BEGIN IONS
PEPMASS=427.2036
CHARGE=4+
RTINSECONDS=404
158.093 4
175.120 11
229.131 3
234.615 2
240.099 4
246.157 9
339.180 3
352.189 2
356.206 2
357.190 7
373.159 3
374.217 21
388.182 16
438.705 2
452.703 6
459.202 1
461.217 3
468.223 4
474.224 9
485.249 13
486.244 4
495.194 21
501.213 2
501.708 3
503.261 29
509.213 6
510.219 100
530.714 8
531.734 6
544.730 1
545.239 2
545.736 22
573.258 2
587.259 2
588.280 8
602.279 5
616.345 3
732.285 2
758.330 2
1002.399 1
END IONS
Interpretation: MRSREDEDALEQAR
Estimated confidence: 0.99
Mods: none
Chemical formula: C66H112N24O27S
Precursor mass error: +0.2 ppm
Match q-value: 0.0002
Protein: Bromodomain-containing protein 4 (BRD4, O60885)
Stretches of unproven order: M1-D6
Peaks accounted for: y1-NH3 158.093 | y1 175.120 | y2-NH3 229.131 | y2 246.157 | y3-H2O 356.206 | y3-NH3 357.190 | y3 374.217 | b6 2+ 388.182 | b7 2+ 452.703 | y4-H2O 485.249 | b8-H2O 2+ 501.213 | b8-NH3 2+ 501.708 | y4 503.261 | b8 2+ 510.219 | b9 2+ 545.736 | b10 2+ 602.279 | y5 616.345 | b6-NH3 758.330 | b8-NH3 1002.399

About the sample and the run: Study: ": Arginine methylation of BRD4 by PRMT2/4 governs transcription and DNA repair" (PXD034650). Origin (species): Homo sapiens. Experimental condition: strain: HEK293T; material: Myc-BRD4 immunoprecipitate gel band; genotype: overexpression of Myc-BRD4. Proteins were digested with trypsin. Fragmentation: HCD; instrument: Orbitrap Fusion Lumos.